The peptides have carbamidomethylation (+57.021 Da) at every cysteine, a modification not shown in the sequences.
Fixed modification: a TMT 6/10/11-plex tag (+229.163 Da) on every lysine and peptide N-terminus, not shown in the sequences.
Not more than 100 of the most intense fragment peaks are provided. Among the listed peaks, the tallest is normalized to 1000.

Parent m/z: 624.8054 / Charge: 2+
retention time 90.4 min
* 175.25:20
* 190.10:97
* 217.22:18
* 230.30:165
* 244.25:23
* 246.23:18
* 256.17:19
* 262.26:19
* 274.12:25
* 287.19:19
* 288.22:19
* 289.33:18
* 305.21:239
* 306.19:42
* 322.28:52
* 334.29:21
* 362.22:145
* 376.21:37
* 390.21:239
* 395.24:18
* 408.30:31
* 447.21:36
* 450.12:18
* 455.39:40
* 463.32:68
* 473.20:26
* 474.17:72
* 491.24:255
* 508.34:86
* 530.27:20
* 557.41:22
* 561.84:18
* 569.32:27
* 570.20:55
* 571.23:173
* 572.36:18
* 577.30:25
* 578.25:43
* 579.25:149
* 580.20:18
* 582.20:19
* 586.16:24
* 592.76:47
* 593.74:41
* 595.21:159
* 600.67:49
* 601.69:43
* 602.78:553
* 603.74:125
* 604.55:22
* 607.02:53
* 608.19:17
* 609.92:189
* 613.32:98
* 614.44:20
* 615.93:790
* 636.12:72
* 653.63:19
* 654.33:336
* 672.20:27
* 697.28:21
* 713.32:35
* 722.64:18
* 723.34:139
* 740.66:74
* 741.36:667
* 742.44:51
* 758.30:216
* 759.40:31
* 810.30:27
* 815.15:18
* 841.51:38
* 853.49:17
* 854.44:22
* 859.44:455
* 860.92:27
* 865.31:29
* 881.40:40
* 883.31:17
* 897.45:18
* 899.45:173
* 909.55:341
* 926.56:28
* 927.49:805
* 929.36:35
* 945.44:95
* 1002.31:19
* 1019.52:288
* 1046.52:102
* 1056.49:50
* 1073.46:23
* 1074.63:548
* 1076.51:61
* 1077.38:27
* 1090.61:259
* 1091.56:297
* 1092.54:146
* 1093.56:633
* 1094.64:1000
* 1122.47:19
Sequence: CTYSWFR
How sure: 0.99
Precursor mass error: +0.2 ppm; Explained intensity: 48%; Bonds covered: 6 of 6; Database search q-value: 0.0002; Source protein: Protein ARV (PAPYR_5407, A0ABQ8UI20); Measured neutral mass: 1247.596 Da; Order not fixed by the main ion series: none
Matched peaks: [(305.21, "y2-17"), (322.28, "y2"), (362.22, "a1"), (390.21, "b1"), (463.32, "a2"), (473.20, "b2-18"), (491.24, "b2"), (508.34, "y3"), (577.30, "y4-18"), (578.25, "y4-17"), (595.21, "y4"), (615.93, "parent-18^2"), (654.33, "b3"), (713.32, "a4"), (723.34, "b4-18"), (741.36, "b4"), (742.44, "b4 13C"), (758.30, "y5"), (759.40, "y5 13C"), (841.51, "y6-18"), (859.44, "y6"), (899.45, "a5"), (927.49, "b5"), (1046.52, "a6"), (1056.49, "b6-18"), (1074.63, "b6")]

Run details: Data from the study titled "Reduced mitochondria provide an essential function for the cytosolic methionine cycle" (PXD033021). Species of origin: Paratrimastix pyriformis. Sample details: material: cells; tmt channels: differential centrifugation subcellular fractions (LOPIT). The peptides come from proteins digested with trypsin. Tandem mass spectra were obtained on Orbitrap Fusion by means of CID fragmentation. MS2 resolution: low (0.5 m/z tolerance).